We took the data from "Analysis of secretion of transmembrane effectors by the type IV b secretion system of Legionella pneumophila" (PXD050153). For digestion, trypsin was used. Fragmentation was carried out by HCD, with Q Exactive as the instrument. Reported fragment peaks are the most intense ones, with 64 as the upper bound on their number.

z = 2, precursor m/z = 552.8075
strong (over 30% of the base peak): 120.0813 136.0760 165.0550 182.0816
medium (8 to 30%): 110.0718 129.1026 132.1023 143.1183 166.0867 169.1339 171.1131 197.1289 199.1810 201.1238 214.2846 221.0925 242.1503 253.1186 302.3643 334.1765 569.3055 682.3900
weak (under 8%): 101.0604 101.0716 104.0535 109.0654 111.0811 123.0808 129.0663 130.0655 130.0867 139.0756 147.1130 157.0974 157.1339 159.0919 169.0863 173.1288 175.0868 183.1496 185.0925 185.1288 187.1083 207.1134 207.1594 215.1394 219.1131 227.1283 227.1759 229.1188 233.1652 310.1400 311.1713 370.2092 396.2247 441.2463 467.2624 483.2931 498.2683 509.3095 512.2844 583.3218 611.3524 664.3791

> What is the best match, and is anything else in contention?
VAAAGAGALLGAY - 0.99

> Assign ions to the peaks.
101.0716 int. AG-CO | 129.0663 int. AG | 136.0760 Y immonium | 143.1183 a2 | 157.1339 int. AL-CO | 171.1131 b2 | 182.0816 y1 | 185.1288 int. AL | 199.1810 int. LL-CO | 227.1759 int. LL | 242.1503 b3 | 253.1186 y2 | 310.1400 y3 | 370.2092 b5 | 441.2463 b6 | 498.2683 b7 | 569.3055 b8 | 682.3900 b9